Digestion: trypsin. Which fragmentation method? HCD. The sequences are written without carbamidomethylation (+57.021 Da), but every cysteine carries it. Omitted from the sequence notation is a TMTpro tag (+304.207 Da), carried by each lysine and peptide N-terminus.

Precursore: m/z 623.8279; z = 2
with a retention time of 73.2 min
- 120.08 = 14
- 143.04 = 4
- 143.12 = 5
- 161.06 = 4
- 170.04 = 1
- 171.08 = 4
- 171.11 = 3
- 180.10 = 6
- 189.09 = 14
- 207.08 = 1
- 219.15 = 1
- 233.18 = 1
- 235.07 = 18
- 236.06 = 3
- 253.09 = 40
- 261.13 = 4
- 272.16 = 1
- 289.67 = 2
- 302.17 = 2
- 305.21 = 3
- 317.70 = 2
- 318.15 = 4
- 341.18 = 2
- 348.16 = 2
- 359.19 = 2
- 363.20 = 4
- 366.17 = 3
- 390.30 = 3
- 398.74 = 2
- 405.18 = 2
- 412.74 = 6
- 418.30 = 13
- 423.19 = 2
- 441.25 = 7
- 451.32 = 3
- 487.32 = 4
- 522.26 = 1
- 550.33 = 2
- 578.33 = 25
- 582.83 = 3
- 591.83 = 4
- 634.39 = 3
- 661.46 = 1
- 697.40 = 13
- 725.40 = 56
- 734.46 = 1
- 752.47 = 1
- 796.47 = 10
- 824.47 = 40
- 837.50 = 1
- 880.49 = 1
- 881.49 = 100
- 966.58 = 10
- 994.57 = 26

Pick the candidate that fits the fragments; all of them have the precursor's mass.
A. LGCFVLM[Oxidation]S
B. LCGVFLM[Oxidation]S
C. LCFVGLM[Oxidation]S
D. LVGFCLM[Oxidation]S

C, peptide LCFVGLM[Oxidation]S.

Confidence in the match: 99%
Identified fragments:
120.08,Imm-F
143.12,int GL-CO
171.11,int GL
189.09,y2-CH4SO
235.07,y2-H2O
253.09,y2
261.13,int LM[Oxidation]
302.17,y3-CH4SO
305.21,whole tag
318.15,int GLM[Oxidation]
348.16,y3-H2O
359.19,y4-CH4SO
366.17,y3
390.30,a1
405.18,y4-H2O
418.30,b1
423.19,y4
522.26,y5
550.33,a2
578.33,b2
591.83,p-CH4SO^2
697.40,a3
725.40,b3
796.47,a4
824.47,b4
881.49,b5
966.58,a6
994.57,b6